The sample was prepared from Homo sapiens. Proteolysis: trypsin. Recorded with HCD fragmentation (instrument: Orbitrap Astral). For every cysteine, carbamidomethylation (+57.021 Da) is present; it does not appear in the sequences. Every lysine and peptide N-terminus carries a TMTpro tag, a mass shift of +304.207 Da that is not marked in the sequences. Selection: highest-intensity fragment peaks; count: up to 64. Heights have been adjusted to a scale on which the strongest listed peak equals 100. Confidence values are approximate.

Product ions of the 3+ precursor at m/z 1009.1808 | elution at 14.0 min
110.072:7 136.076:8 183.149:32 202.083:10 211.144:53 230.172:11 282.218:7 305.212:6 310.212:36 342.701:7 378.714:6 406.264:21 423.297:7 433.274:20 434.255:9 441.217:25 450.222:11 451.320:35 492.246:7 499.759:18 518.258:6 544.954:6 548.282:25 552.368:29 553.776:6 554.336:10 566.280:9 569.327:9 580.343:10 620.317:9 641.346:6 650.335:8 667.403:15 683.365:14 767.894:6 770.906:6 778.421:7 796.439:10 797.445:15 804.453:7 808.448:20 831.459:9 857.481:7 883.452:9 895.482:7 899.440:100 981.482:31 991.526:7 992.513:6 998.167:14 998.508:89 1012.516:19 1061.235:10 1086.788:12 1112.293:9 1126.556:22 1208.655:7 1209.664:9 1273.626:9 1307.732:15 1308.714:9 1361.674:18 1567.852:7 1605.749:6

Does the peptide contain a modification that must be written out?
No reportable modification.

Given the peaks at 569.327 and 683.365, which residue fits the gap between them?
The step is 114.038; asparagine (N) has residue mass 114.043 and matches it.

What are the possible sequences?
1. TYNTDVPLVLMNSFNTDEDTK: 99%

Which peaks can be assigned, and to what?
136.076 Y immonium
183.149 int. PL-CO
202.083 int. NS
211.144 int. PL
310.212 int. VPL
406.264 b1
423.297 int. PLVL
451.320 y1
552.368 y2
554.336 int. PLVLM
569.327 b2
667.403 y3
683.365 b3
778.421 y4-H2O
796.439 y4
899.440 b5
981.482 b6-NH3
998.508 b6
1012.516 y6
1126.556 y7
1208.655 b8
1209.664 b8+i
1273.626 y8
1307.732 b9
1605.749 y11

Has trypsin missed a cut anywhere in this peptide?
Zero missed sites.

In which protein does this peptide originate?
UTP--glucose-1-phosphate uridylyltransferase (UGP2, Q16851), residues 152 to 172.

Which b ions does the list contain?
b1, b2, b3, b5, b6, b8 and b9.

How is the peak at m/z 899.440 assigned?
That peak, m/z 899.440, is b5: the first 5 residues (TYNTD), charge 1+.